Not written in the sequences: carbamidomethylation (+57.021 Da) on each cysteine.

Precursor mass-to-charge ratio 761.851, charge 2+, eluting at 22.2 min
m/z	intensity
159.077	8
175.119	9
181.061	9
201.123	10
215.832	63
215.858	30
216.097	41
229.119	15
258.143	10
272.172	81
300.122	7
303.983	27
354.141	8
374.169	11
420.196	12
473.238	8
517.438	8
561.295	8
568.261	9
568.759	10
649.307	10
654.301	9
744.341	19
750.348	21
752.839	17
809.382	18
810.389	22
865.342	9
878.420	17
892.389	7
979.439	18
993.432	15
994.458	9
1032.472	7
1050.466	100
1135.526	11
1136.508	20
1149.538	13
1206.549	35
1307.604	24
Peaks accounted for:
1050.47,y_9
216.10,b_2
1206.55,y_11
1307.60,y_12
750.35,y_6
878.42,y_7
752.84,precursor-H2O 2+
993.43,y_8
1149.54,y_10
420.20,y_3
374.17,b_4
649.31,y_5
258.14,TGV internal
654.30,y_12 2+
175.12,y_1
473.24,b_5
159.08,TG internal
300.12,b_3-NH3
1032.47,y_9-H2O
Plausible peptides:
1) SQTGVGDQTTQNMR - very high
PTMs: none
Molecular formula: C58H99N21O25S
Calculated mass: 1521.6842 Da
Explained intensity: 47%
Cleavages seen: 10 of 13
From protein: Exocyst complex component Sec8 (EXOC4, A6QLD1)
Position in protein: 936-949
Precursor neutral mass: 1521.687 Da
Order taken from the database: S1-Q2, T10-Q11, N12-M13

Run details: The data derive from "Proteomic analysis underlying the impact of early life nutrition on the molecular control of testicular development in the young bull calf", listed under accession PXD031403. Organism(s): Bos taurus. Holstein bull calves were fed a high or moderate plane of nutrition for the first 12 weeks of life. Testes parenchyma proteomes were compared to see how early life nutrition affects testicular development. Experimental condition: material: testes parenchyma. Proteins were subjected to digestion with trypsin. Acquired on Q Exactive with HCD.